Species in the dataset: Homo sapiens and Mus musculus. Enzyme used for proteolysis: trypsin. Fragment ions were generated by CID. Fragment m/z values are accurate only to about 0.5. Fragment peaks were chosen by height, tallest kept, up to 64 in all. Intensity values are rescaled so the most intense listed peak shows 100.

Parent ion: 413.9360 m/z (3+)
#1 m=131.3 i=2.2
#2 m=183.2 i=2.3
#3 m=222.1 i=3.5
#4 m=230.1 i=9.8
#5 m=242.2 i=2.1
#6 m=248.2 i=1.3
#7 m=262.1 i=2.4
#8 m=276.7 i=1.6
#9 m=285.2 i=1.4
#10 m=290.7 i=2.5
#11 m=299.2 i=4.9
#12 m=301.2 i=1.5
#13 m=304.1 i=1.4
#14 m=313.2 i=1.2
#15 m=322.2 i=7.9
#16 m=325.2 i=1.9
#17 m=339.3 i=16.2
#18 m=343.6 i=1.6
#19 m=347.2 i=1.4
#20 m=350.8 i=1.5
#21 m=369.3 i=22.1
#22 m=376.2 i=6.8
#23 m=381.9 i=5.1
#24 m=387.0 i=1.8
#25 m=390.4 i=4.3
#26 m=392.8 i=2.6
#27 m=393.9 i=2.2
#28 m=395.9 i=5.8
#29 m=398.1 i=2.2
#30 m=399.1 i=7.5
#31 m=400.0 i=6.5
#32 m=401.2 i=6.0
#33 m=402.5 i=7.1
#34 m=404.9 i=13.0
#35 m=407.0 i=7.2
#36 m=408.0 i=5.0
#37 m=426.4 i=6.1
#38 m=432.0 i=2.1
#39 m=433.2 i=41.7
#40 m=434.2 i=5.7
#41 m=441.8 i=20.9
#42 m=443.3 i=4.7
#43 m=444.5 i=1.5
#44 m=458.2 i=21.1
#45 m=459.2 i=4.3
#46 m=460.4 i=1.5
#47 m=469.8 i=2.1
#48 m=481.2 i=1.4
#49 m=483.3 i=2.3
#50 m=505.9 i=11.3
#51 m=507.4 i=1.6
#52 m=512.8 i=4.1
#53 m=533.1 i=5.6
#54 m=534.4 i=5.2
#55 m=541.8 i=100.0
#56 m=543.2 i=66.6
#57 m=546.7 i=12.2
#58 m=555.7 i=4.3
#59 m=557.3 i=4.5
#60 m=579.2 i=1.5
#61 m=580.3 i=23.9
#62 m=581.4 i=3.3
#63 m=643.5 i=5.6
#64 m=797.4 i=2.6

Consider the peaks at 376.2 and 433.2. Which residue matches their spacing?
gap=57.0; residue=glycine (G); residue mass=57.0

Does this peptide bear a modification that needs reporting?
Yes. What should be reported: a TMT 6/10/11-plex tag on the N-terminus and a TMT 6/10/11-plex tag on K8.

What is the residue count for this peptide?
The peptide has 8 residues.

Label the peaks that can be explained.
[(376.2, "y1 +K[TMT6plex]"), (433.2, "y2 +G"), (643.5, "y4 +PL"), (322.2, "y4^2"), (797.4, "y6 +PG"), (443.3, "b2 +[TMT6plex]-GR"), (299.2, "b4^2 +PG"), (580.3, "b4-17"), (434.2, "y2 13C"), (444.5, "b2 13C"), (581.4, "b4-17 13C")]

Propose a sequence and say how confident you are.
1) [TMT6plex]-GRPGPLGK[TMT6plex] | 99%

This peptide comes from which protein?
Liprin-alpha 1 (Ppfia1, B8QI33, Mus musculus), residues 851 to 858.

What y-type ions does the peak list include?
y1, y2, y4 and y6.

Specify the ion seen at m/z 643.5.
The ion y4 accounts for m/z 643.5: the last 4 residues (PLGK), charge 1+.

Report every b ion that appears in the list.
b2 and b4.